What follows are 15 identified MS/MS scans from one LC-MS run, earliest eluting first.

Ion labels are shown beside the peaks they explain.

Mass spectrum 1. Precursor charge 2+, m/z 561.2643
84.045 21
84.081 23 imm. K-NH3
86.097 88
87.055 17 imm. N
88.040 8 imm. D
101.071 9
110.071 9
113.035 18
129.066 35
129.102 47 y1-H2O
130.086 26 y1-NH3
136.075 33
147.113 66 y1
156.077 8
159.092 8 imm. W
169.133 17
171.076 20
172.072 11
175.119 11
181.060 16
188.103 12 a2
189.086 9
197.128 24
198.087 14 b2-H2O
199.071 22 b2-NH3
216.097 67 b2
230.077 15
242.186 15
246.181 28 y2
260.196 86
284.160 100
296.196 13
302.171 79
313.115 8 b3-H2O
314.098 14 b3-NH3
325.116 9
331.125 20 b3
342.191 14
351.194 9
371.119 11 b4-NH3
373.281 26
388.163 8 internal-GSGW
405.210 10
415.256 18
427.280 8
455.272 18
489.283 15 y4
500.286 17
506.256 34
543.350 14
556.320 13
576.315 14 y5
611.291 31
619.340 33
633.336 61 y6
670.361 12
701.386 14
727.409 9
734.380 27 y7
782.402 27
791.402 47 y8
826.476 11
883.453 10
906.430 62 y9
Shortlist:
  TNDGTGSGWVK: secure
Modified residues: none | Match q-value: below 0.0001
Probable second peptide in the scan: VPVVVQPGQAK (2+, m/z 561.34): 197.128 b2; 296.196 b3; 500.286 y5; 727.409 y7; 826.476 y8

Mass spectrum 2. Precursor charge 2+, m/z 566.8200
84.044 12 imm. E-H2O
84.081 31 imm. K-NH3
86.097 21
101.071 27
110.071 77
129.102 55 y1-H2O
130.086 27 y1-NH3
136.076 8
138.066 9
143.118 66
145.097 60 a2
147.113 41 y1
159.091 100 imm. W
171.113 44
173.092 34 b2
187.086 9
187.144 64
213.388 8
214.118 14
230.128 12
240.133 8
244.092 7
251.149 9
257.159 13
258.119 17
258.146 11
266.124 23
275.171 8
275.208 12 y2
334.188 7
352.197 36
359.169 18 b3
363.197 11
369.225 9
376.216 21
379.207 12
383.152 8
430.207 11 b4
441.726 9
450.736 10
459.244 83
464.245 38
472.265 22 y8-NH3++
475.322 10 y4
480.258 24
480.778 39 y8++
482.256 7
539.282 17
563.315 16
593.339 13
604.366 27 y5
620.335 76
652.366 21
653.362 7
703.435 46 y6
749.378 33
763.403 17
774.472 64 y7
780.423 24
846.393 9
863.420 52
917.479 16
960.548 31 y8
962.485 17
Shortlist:
  TAWAVETVKK: secure
Modified residues: none | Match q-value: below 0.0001
Probable second peptide in the scan: GIVNEGVTSTR (2+, m/z 566.80): 171.113 b2; 363.197 y3; 464.245 y4; 563.315 y5; 620.335 y6; 749.378 y7; 863.420 y8; 962.485 y9

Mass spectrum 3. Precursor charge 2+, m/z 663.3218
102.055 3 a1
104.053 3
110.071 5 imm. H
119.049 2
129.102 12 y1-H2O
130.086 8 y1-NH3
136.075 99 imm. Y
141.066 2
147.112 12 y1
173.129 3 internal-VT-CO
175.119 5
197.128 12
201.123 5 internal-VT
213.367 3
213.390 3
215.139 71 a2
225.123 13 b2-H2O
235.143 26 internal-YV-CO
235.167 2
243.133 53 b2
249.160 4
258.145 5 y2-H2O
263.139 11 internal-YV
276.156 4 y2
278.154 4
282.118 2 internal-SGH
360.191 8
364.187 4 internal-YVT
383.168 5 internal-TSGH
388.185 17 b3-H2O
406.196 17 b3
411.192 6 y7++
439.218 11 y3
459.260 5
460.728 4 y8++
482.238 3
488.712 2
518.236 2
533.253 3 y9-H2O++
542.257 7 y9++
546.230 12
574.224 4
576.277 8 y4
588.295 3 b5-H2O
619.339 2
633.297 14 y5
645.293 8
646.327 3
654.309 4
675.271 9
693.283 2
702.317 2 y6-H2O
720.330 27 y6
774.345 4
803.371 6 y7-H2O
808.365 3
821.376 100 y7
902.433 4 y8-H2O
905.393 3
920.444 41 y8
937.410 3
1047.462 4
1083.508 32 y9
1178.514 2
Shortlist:
  ELYVTSGHYEK: secure
Modified residues: none | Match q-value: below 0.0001

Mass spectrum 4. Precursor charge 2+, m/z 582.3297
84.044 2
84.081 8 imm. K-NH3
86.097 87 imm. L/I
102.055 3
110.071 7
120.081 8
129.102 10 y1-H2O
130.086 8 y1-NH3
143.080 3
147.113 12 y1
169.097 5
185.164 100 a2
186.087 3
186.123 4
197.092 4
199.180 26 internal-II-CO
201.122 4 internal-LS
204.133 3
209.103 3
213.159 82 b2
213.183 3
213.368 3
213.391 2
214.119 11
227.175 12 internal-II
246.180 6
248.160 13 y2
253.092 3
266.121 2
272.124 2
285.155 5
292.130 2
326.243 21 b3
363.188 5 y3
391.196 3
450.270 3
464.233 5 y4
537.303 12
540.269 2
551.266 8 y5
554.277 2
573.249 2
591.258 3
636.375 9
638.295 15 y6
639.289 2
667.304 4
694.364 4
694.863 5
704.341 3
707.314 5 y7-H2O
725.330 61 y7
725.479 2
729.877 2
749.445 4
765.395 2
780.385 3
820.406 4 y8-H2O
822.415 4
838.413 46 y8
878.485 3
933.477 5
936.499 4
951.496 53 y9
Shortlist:
  VIILSSSTDTK: secure
Modified residues: none | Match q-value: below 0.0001

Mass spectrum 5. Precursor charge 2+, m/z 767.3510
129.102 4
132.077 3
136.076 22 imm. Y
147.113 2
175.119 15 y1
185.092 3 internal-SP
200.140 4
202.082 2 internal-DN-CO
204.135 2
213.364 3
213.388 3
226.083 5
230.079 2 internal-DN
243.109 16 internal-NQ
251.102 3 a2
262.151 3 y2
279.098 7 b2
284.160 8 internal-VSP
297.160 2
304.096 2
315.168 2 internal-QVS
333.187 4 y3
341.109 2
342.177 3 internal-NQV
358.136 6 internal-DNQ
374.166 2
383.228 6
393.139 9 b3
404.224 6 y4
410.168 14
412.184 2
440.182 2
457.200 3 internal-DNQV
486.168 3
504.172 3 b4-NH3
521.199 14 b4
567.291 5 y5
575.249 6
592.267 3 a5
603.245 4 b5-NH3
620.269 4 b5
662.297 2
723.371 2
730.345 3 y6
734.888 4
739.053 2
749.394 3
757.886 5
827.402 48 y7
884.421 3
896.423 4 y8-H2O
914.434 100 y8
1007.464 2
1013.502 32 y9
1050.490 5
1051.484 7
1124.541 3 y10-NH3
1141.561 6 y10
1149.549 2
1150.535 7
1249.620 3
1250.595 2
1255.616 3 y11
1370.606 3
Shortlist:
  YDNQVSPYYAASR: secure
Modified residues: none | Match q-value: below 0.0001

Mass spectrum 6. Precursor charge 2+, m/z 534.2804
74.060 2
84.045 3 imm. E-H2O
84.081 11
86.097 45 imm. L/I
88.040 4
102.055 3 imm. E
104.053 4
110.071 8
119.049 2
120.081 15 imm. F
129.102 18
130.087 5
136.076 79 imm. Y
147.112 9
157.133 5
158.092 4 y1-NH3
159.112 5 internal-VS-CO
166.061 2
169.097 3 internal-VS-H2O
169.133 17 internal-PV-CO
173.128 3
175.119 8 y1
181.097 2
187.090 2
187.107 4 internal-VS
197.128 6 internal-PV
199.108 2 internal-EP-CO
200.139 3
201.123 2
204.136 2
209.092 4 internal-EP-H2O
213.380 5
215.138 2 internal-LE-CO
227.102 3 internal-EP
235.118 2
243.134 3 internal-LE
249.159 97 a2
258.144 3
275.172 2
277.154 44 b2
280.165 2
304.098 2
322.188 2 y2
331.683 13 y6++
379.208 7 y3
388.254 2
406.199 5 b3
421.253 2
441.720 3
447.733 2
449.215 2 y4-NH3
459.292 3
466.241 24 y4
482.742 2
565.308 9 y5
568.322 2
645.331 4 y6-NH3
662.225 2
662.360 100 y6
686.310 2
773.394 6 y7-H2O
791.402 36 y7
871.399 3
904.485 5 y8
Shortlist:
  YLEPVSGFR: secure
Modified residues: none | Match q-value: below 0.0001

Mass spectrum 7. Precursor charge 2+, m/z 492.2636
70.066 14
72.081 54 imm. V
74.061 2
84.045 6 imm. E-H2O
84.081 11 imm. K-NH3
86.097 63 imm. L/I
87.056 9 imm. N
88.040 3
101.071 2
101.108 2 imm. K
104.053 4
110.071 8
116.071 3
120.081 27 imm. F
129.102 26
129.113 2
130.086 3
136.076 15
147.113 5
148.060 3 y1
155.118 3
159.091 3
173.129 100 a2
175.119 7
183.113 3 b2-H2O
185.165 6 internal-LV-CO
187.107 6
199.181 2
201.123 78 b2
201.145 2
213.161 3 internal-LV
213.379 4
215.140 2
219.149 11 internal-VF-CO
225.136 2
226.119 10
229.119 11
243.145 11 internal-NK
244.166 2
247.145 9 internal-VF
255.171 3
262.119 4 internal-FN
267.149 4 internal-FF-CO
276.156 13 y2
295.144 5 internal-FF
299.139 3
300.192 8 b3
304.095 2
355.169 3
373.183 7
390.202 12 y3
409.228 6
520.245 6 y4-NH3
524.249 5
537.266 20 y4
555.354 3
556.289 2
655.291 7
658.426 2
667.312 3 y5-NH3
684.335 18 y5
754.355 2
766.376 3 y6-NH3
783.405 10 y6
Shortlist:
  SLVFFNKE: secure
Modified residues: none | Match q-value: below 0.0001

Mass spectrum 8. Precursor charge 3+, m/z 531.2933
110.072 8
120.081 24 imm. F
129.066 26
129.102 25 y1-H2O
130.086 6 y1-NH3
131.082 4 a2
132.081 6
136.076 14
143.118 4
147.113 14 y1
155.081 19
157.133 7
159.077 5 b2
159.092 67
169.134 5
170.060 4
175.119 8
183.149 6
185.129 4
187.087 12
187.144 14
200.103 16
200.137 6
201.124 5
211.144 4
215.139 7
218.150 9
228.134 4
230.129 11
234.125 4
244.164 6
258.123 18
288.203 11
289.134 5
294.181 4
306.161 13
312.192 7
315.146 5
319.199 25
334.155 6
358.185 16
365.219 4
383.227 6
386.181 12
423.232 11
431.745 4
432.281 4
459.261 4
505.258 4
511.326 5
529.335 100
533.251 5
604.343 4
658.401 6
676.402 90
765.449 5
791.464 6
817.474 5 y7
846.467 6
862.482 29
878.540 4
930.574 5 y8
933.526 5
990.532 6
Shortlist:
  ASNLFEITIDKNVK: probable
Modified residues: none | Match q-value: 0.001

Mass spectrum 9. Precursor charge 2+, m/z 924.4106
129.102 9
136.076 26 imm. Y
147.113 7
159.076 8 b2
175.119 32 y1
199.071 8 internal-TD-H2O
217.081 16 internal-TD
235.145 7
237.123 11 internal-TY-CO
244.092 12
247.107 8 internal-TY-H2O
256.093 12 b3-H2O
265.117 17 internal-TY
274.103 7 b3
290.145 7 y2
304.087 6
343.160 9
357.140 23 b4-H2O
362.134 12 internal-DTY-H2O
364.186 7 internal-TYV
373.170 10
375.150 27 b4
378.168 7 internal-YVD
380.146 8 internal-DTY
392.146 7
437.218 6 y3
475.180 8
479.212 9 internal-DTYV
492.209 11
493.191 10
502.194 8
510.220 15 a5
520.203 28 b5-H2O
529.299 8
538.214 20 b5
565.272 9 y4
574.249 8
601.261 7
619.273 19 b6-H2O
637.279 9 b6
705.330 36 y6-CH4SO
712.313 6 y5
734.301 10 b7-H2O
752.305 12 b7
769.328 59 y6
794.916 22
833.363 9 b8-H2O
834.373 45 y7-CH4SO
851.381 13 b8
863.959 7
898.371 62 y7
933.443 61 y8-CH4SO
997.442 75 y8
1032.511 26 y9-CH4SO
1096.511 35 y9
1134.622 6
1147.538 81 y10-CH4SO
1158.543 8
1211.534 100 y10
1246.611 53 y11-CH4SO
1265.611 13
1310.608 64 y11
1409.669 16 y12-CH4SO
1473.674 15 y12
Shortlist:
  GTDTYVDVVEGM(+15.99)QFDR: secure
Modified residues: oxidation on M12 | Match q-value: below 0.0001

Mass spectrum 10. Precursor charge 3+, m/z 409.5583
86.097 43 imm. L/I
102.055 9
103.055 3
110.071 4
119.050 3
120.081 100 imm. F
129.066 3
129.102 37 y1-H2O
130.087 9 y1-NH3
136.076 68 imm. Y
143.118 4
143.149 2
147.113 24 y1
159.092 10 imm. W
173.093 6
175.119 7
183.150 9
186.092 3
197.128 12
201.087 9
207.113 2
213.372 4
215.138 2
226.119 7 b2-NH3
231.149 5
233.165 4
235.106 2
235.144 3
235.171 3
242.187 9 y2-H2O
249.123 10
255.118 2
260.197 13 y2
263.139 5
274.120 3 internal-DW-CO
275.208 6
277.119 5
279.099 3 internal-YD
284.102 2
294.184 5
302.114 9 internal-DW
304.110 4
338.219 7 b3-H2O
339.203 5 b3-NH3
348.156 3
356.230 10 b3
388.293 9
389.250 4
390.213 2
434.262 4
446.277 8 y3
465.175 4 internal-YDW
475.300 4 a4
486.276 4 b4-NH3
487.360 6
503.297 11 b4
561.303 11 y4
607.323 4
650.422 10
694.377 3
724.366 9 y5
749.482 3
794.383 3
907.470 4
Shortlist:
  KNLFYDWLK: secure
Modified residues: none | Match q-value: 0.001

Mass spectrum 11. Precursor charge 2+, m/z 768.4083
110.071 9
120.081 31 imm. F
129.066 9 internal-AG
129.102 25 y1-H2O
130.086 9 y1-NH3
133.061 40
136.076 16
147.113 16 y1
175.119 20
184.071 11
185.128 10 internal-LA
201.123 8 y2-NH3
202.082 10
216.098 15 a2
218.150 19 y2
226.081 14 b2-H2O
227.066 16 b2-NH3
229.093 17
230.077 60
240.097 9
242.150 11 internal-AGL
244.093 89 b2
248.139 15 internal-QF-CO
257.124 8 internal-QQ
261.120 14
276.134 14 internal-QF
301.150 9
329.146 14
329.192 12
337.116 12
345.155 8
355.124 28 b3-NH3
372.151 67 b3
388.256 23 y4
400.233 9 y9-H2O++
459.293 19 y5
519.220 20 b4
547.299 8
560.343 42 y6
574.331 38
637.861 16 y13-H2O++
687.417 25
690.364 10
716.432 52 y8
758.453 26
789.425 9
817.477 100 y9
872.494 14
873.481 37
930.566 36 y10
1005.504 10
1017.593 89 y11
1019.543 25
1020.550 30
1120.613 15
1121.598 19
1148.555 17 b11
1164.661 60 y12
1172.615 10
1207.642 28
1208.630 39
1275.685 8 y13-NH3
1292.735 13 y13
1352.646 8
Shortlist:
  DQQFSITGVTAGLAK: secure
Modified residues: none | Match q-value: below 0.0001

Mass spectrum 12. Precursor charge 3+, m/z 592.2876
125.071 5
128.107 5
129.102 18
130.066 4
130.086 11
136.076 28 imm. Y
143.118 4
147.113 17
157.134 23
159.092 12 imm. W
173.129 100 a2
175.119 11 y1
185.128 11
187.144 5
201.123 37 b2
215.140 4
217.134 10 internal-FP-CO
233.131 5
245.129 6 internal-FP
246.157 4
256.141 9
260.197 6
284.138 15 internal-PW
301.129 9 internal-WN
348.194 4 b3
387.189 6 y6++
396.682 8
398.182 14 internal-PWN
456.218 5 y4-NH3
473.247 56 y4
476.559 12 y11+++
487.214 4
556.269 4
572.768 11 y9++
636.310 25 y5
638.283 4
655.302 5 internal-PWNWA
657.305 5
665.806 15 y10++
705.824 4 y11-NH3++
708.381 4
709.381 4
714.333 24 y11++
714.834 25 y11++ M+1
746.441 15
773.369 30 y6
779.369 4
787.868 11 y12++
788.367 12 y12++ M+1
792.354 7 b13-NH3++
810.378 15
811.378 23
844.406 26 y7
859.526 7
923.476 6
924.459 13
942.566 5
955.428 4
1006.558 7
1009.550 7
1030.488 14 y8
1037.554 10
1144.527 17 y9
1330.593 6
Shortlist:
  SIFPWNWAHYPSNR: secure
Modified residues: none | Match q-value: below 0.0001

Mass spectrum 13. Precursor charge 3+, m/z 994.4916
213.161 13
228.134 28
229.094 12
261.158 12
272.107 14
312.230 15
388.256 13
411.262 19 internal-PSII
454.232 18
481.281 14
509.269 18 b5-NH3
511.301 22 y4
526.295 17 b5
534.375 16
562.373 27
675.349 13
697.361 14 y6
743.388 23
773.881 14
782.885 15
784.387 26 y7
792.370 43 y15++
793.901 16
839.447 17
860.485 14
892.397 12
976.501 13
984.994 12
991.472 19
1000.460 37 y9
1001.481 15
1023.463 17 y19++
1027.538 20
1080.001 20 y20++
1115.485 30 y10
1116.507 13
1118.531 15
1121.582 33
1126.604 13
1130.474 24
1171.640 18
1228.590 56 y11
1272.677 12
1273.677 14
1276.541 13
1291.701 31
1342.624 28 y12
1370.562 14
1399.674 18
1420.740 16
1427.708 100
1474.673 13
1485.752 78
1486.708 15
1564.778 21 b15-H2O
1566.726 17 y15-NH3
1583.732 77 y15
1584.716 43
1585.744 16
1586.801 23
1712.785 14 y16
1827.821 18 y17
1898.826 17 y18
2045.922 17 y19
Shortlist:
  ALINNPSIIFADEPSGNLDSESADNLHK: secure
Modified residues: none | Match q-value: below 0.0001
Probable second peptide in the scan: ASMITPDFVGMTIAVHNGK (2+, m/z 995.00): 1027.538 y10; 1126.604 y11; 1273.677 y12; 1485.752 y14; 1586.801 y15

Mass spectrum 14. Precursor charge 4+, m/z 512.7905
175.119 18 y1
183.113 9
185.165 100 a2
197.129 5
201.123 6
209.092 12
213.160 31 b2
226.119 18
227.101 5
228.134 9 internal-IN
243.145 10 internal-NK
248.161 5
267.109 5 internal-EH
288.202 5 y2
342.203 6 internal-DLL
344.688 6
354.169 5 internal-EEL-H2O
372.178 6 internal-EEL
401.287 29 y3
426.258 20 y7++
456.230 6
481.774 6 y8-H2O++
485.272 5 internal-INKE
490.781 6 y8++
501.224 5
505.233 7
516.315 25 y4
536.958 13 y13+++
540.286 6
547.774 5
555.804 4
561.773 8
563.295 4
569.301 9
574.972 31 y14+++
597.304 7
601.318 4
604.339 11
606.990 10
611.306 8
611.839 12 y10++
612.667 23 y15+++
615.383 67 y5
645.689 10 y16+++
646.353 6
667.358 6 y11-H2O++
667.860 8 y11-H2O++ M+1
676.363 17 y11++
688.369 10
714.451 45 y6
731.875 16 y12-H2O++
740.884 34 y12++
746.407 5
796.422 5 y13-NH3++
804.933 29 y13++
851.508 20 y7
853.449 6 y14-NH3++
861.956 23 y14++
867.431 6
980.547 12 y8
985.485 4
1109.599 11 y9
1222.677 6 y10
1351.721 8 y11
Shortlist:
  IVINKEELEEHVVDLLR: secure
Modified residues: none | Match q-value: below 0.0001

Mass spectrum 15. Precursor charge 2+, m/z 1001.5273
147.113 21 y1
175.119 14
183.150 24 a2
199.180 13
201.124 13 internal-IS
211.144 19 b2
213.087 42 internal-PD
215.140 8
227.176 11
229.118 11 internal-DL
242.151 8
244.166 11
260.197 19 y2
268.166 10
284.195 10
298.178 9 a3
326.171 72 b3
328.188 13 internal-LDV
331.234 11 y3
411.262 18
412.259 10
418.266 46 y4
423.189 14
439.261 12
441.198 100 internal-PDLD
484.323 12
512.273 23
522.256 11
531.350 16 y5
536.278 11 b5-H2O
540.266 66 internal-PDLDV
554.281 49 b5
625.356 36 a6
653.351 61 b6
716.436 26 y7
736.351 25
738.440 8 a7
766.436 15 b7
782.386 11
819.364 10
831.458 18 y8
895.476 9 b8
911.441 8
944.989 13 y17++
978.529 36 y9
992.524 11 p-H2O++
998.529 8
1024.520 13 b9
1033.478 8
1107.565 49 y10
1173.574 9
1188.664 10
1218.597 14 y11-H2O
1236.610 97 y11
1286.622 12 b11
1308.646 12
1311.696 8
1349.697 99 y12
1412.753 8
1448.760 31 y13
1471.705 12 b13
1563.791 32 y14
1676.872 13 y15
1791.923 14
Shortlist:
  IPDLDVIEEFDNAISAIK: secure
Modified residues: none | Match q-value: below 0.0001

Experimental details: Sample organism: Maribacter sp. MAR_2009_72. Cells pelleted, bead-beating lysis, short SDS-PAGE run, in-gel trypsin digestion, C18 desalting; EASY-nLC 1200 with self-packed C18 column, 85 min gradient, Q Exactive HF data-dependent top 15 acquisition, label-free quantification. Sample details: strain: MAR_2009_72 (DSM 29384); material: cells; medium: HaHa_100V with 0.3 g/L casamino acids; treatment: galactose; dose: 2 g/L; time: harvest at OD600 0.25. Protease: trypsin. The fragmentation method was HCD, and the measurements were made on Q Exactive HF.